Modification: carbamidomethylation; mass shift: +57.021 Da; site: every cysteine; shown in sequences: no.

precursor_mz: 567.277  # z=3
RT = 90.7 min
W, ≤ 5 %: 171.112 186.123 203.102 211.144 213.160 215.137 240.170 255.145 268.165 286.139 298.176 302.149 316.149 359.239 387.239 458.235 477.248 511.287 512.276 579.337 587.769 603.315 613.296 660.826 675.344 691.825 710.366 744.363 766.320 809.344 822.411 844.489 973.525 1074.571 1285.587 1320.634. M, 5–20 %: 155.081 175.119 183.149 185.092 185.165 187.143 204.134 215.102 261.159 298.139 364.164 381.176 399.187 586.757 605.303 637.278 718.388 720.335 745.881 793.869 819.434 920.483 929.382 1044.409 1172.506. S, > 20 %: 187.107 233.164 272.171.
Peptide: IFGPIKDYECLCGK
Match confidence: 0.99
Calculated mass: 1698.8110 Da; Share of listed intensity explained: 37%; Bonds covered: 12 of 13; Source protein: DNA-directed RNA polymerase subunit beta' (rpoC, Q5LMQ6); Residues the ladder does not order: G13-K14
Peak labels: 204.13 y2 +GK, 364.16 y3 +C, 477.25 y4 +L, 637.28 y5 +C, 766.32 y6 +E, 929.38 y7 +Y, 1044.41 y8 +D, 1172.51 y9 +K, 586.76 y9(2+), 1285.59 y10 +I, 691.83 y11(2+) +P, 720.34 y12(2+) +G, 793.87 y13(2+) +F, 261.16 b2 +IF, 186.12 y2-H2O, 187.11 y2-NH3, 233.16 a2, 268.17 int(GPI), 302.15 int(FGP)

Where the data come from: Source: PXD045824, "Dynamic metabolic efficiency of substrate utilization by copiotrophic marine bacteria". The study covers Alteromonas macleodii and Ruegeria pomeroyi DSS-3. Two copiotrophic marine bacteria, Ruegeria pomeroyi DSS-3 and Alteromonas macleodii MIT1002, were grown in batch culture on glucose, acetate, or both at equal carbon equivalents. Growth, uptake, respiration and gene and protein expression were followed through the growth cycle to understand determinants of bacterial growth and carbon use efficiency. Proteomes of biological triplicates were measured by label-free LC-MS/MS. The protein sample was treated with trypsin for digestion. MS/MS acquired on Orbitrap Fusion.